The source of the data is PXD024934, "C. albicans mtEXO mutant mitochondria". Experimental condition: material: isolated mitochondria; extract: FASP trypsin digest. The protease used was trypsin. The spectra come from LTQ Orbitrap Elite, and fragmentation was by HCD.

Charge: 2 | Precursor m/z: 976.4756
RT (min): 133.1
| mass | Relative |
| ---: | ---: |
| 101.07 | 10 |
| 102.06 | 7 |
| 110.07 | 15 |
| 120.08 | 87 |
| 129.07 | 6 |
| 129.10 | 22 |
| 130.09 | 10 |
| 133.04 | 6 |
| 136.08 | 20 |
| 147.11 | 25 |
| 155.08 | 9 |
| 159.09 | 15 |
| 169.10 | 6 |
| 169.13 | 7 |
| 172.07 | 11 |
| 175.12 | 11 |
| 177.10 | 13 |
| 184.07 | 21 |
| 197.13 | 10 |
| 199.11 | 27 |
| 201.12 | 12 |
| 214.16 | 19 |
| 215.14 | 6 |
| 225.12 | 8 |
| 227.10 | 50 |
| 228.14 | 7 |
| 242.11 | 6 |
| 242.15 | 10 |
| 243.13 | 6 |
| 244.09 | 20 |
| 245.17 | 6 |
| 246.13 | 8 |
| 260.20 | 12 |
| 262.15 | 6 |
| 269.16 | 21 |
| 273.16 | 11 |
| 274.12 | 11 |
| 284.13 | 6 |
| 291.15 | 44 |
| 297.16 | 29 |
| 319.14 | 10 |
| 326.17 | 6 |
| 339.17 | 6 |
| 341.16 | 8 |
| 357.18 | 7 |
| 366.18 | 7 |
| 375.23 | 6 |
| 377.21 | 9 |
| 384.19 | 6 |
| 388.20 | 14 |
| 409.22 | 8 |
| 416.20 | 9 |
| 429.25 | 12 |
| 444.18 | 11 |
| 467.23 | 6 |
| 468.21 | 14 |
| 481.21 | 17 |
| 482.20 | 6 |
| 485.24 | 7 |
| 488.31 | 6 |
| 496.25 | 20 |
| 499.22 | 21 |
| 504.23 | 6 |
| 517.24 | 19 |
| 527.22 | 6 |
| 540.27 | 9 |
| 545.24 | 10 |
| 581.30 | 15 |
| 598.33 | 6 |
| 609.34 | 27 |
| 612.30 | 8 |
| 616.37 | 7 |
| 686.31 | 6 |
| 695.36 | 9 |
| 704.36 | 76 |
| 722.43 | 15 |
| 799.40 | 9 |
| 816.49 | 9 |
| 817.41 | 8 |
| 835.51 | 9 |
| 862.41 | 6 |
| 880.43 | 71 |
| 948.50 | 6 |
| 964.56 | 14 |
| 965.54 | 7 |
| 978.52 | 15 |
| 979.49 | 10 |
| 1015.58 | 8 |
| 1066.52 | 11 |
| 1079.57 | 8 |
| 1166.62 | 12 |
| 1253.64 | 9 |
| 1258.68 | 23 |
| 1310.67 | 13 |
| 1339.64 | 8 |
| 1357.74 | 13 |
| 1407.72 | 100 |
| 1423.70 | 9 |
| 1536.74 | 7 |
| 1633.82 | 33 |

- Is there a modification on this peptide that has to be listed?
  No, none.

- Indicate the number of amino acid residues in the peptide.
  19 amino acid residues.

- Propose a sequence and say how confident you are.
  GGGFPEPGSSDELILSFSR, confident

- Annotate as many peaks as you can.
  175.12	y1
262.15	y2
409.22	y3
496.25	y4
609.34	y5
722.43	y6
835.51	y7
964.56	y8
1079.57	y9
1166.62	y10
1253.64	y11
1310.67	y12
1407.72	y13
704.36	y13++
1633.82	y15
817.41	y15++
172.07	b3
319.14	b4
416.20	b5
545.24	b6
695.36	y13-H2O++
527.22	b6-H2O
291.15	a4
388.20	a5
517.24	a6
242.11	internal PGS
284.13	internal EPG
444.18	internal PGSSD
468.21	internal PEPGS
102.06	E immonium
120.08	F immonium

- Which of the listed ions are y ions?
  y1, y2, y3, y4, y5, y6, y7, y8, y9, y10, y11, y12, y13 and y15.

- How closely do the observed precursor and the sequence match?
  Taking 976.4734 as the calculated m/z, the error equals +2.2 ppm.

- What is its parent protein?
  Vacuolar calcium ion transporter (VCX1, Q59QB4), residues 186 to 204.

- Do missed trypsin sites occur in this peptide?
  None.